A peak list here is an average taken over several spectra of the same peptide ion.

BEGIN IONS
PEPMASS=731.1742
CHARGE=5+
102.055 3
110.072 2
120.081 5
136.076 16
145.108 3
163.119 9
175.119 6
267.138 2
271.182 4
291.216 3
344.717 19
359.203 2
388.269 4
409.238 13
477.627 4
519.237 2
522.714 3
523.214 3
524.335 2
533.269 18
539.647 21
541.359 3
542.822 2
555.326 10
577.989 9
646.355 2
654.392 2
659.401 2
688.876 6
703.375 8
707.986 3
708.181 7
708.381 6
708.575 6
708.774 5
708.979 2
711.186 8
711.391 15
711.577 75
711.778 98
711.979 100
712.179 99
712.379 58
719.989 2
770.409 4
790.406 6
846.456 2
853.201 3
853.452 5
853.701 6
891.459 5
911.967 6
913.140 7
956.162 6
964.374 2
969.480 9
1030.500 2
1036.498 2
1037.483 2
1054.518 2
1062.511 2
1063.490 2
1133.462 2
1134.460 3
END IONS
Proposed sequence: [iTRAQ4plex]-AK[iTRAQ4plex]PVRDEYEYVS[Phospho]DDGELK[iTRAQ4plex]IDEFPIRR [0.90]
Modifications: an iTRAQ 4-plex tag on the N-terminus, an iTRAQ 4-plex tag on K2, phosphorylation on S12 and an iTRAQ 4-plex tag on K18
Formula: C151[13C]9H252N40[15N]3O52P
Theoretical neutral mass: 3650.8347 Da
Bond coverage: 10 of 25
Protein match: Lysine-specific demethylase PHF2 (Phf2, Q9WTU0)
Protein positions: 666-691
Organism: Mus musculus
Peak identities: 711.98 precursor-H3PO4^5 iso2; 712.18 precursor-H3PO4^5 iso3; 711.78 precursor-H3PO4^5 iso1; 711.58 precursor-H3PO4^5; 539.65 y12+++; 344.72 y5++; 136.08 imm Y; 409.24 y6++; 577.99 y13+++; 969.48 b14-H3PO4++; 175.12 y1; 911.97 b13-H3PO4++; 688.88 b9++; 120.08 imm F; 770.41 b10++; 477.63 y10+++; 271.18 y4++; 541.36 y4; 102.06 imm E; 145.11 cleaved tag; 1062.51 b16-H3PO4++; 542.82 b7++; 524.34 y4-NH3

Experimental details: The sample is from Mus musculus. Fragmentation type: HCD.